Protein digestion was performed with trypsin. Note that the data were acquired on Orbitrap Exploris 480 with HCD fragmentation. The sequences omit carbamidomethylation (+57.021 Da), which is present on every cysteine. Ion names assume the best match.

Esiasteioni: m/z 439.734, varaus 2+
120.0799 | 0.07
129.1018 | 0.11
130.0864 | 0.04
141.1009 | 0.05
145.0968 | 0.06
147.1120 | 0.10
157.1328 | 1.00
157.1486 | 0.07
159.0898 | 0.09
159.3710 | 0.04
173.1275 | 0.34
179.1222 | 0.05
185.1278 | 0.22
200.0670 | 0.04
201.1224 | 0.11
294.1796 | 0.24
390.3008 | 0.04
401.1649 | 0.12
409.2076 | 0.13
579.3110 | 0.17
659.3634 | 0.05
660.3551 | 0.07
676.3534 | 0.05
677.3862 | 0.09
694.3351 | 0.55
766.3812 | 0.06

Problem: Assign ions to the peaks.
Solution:
  147.1120 y1
  294.1796 y2
  409.2076 y3
  579.3110 y5
  694.3351 y6
  185.1278 b2
  129.1018 y1-18
  130.0864 y1-17
  157.1328 a2
  401.1649 internal DGID
  120.0799 imm. F

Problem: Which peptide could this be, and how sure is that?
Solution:
* AIDGIDFK (prob. 0.99)

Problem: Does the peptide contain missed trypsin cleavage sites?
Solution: Zero missed sites.

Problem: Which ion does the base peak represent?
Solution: For m/z 157.1328, the assignment is a2: the first 2 residues (AI), charge 1+, minus CO.

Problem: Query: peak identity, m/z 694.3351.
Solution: For m/z 694.3351, the assignment is y6: the last 6 residues (DGIDFK), charge 1+.

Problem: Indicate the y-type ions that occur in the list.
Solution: y1, y2, y3, y5 and y6.